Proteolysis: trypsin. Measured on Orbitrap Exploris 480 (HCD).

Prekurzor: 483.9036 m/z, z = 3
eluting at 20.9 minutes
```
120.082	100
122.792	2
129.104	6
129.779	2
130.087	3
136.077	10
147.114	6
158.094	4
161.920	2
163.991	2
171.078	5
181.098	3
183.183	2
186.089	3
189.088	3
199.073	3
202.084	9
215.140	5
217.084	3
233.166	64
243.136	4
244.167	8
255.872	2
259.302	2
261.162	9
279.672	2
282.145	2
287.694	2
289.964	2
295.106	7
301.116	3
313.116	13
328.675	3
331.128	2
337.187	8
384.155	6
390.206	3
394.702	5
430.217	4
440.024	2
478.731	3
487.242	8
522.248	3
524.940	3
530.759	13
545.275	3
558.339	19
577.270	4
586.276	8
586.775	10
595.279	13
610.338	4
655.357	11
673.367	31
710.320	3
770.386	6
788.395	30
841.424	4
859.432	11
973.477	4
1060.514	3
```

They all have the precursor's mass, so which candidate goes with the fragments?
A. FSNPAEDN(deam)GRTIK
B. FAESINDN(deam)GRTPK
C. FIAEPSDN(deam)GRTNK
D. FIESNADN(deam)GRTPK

D, peptide FIESNADN(deam)GRTPK. Count of matched b and y ions: 1 for A, 8 for B, 3 for C and 17 for D.

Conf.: 0.99
Fragment annotation:
147.114,y1
244.167,y2
558.339,y5
279.672,y5^2
673.367,y6
337.187,y6^2
788.395,y7
394.702,y7^2
859.432,y8
430.217,y8^2
973.477,y9
487.242,y9^2
1060.514,y10
530.759,y10^2
595.279,y11^2
261.162,b2
390.206,b3
129.104,y1-H2O
130.087,y1-NH3
655.357,y6-H2O
328.675,y6-NH3^2
770.386,y7-H2O
841.424,y8-H2O
478.731,y9-NH3^2
522.248,y10-NH3^2
586.276,y11-H2O^2
233.166,a2
158.094,int. NA-CO
186.089,int. NA
189.088,int. ES-CO
199.073,int. ES-H2O
202.084,int. SN
215.140,int. IE-CO
217.084,int. ES
243.136,int. IE
301.116,int. NAD
313.116,int. ESN-H2O
331.128,int. ESN
120.082,imm. F
586.775,y11-H2O^2 iso1